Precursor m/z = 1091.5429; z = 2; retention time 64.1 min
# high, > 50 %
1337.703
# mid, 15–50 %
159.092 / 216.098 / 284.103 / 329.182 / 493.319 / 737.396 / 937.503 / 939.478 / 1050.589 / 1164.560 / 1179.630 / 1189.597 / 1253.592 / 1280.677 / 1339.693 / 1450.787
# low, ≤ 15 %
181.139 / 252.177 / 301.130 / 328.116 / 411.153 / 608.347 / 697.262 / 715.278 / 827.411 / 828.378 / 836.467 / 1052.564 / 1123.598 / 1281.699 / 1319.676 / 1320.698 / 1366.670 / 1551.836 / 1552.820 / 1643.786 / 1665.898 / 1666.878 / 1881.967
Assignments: y1 (181.14) | y2 (252.18) | y4 (493.32) | y5 (608.35) | y6 (737.40) | y7 (836.47) | y8 (937.50) | y9 (1050.59) | y10 (1179.63) | y11 (1280.68) | y12 (1337.70) | y13 (1450.79) | y14 (1551.84) | y15 (1665.90) | y17 (1881.97) | b2 (301.13) | y12-H2O (1319.68) | b2-NH3 (284.10) | b6-NH3 (715.28) | internal NT (216.10) | internal NTL (329.18) | W immonium (159.09)
Proposed peptide: WNTDNTLGTEITVEDQLAR[+6.0201], very strong, 99%
PTMs: a heavy SILAC label on R19
Elemental formula: C86[13C]6H146N26O35
Theoretical neutral mass: 2181.0645 Da
Precursor error: +3.1 ppm
Matched intensity: 65%
Bond coverage: 15 of 18
Precursor neutral mass: 2181.071 Da
Order not fixed by the main ion series: W1-N2, T3-D4, Q16-L17

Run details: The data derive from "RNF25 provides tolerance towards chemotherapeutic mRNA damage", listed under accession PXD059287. The biological source of the sample is Homo sapiens. The sample: strain: HAP1; material: cells; dose: 5 µM; time: 4 hours; extract: diGly (ubiquitin remnant) peptide enrichment. The proteins were cleaved with trypsin. The instrument in this experiment was Q Exactive Plus; ions were fragmented by HCD.